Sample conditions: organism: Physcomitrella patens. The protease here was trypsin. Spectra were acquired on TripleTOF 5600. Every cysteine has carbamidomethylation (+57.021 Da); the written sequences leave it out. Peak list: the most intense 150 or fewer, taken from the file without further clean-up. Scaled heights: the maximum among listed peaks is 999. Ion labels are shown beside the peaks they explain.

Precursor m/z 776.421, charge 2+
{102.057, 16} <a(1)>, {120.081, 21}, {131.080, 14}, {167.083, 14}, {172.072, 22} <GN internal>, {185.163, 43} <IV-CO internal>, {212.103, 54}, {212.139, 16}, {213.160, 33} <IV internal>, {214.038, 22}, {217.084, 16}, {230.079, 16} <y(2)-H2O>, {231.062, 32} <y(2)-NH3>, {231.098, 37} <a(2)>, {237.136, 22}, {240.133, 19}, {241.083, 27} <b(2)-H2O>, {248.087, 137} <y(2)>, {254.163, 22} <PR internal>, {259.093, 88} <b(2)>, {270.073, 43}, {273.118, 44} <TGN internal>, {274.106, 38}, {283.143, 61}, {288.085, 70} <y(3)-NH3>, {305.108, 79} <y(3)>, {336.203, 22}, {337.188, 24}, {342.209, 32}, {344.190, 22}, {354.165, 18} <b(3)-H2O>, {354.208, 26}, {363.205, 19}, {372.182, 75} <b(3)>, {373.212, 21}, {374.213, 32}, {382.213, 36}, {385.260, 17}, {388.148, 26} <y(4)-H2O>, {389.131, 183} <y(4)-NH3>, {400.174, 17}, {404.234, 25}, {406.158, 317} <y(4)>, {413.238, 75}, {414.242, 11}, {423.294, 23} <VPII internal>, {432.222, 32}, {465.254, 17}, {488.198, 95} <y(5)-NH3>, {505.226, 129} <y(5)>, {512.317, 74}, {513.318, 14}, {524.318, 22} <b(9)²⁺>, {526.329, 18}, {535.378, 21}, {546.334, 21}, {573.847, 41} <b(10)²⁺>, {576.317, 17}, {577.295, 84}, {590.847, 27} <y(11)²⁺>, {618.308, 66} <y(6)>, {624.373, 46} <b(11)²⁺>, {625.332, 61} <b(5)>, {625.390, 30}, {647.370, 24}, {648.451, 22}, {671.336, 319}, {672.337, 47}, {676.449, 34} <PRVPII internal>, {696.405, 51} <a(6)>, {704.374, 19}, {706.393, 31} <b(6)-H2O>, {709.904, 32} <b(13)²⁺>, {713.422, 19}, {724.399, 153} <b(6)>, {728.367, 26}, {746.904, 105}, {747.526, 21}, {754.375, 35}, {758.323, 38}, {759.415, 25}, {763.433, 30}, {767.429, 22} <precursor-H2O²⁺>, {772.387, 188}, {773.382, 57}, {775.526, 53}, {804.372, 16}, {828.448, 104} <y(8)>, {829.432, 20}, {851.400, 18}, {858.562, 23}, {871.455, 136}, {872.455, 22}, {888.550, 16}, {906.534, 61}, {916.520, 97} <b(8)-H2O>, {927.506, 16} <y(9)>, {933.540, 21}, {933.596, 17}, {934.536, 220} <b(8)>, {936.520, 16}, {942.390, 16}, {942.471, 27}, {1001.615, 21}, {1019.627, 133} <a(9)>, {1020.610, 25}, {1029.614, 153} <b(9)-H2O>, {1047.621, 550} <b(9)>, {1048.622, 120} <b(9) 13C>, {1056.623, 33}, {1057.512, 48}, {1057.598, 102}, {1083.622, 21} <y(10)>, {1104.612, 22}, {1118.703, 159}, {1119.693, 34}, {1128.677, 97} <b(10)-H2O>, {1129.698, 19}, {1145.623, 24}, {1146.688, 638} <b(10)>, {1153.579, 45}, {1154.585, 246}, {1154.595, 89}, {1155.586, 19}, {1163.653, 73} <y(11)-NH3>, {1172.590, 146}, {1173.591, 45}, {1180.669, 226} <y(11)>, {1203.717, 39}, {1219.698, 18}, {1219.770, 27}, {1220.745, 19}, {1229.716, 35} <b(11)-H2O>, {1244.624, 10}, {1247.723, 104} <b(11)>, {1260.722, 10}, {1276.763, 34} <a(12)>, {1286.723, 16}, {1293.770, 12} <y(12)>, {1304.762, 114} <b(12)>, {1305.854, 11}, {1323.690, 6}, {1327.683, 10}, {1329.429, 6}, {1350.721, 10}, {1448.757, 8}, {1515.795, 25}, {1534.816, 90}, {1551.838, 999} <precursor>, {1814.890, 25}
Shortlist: {"EEIPRVPIIVTGND": "99%"}
Modified residues: none
Chemical formula: C68H114N18O23
Calculated mass: 1550.8304 Da
Peptide ends: one end was not made by the enzyme
Order taken from the database: P7-I8